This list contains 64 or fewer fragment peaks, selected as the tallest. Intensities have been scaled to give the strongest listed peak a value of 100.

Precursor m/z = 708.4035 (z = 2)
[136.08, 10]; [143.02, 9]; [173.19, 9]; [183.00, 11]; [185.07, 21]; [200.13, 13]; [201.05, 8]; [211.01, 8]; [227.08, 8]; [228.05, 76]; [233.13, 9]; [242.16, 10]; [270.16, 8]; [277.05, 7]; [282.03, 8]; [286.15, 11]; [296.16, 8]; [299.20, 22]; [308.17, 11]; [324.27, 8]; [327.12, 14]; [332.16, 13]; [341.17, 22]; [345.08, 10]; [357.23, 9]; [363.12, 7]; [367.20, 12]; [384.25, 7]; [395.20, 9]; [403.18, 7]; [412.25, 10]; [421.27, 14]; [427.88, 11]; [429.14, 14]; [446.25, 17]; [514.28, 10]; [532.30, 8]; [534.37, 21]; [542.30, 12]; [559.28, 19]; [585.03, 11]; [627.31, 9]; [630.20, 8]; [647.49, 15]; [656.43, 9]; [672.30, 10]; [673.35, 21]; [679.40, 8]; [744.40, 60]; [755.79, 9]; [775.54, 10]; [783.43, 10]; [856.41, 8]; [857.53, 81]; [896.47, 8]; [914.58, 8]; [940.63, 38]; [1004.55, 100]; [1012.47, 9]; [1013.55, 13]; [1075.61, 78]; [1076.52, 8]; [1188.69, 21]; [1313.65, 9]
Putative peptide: LNLAFIANLFNR[Label:13C(6)15N(4)] - secure, 99%
Modified residues: a heavy SILAC label on R12 | Theoretical neutral mass: 1414.7960 Da | Mass error: -2.5 ppm | From protein: Plastin-2 (LCP1, P13796) | Residues: 362-373
Fragment annotation: 185.07 y1; 299.20 y2; 446.25 y3; 673.35 y5; 744.40 y6; 857.53 y7; 1004.55 y8; 1075.61 y9; 1188.69 y10; 228.05 b2; 341.17 b3; 412.25 b4; 672.30 b6; 282.03 y2-NH3; 656.43 y5-NH3; 211.01 b2-NH3; 324.27 b3-NH3; 395.20 b4-NH3; 200.13 a2; 384.25 a4; 429.14 y3-NH3 or y7 2+; 542.30 b5-NH3 or y4-NH3; 559.28 y4 or b5; 1076.52 y9 isotope

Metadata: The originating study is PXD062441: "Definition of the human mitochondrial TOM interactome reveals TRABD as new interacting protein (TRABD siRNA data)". Sample source (organism): Homo sapiens. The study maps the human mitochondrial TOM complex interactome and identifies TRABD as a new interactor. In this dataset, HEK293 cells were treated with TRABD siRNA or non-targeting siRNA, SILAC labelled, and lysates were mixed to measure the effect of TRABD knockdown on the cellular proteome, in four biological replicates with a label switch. Sample details: strain: HEK293 Flp-In T-REx; material: whole cell lysate; medium: SILAC DMEM high glucose with 10% dialyzed FBS; time: 72 h after siRNA transfection; silac mix: TRABD siRNA versus non-targeting siRNA. The sample was digested using trypsin. Tandem mass spectra were obtained on Orbitrap Ascend by means of HCD fragmentation. The fragment scans are low resolution (about ±0.5 m/z).